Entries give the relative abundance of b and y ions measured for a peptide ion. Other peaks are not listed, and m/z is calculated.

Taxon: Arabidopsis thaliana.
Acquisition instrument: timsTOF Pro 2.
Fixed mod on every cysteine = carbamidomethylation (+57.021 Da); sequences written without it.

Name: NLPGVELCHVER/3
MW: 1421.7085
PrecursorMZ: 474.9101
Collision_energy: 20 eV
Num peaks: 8
407.205 73 y6^2
540.289 52 y4
549.772 31 y9^2
598.298 100 y10^2
700.320 31 y5
813.404 10 y6
942.446 27 y7
1098.536 15 y9

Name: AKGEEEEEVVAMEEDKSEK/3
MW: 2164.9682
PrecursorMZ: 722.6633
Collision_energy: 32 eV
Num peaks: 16
386.203 71 b4
491.282 20 y4
501.225 68 b9^2
533.740 65 y9^2
550.759 81 b10^2
606.309 51 y5
632.808 64 y11^2
735.352 62 y6
838.354 78 b15^2
902.374 20 b8
983.925 100 y17^2
995.435 39 y8
1001.442 60 b9
1066.472 18 y9
1100.511 74 b10
1171.548 44 b11

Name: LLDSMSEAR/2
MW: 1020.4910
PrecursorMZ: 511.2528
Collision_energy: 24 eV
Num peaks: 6
342.202 100 b3
462.231 56 y4
593.271 75 y5
680.303 32 y6
795.330 98 y7
908.414 40 y8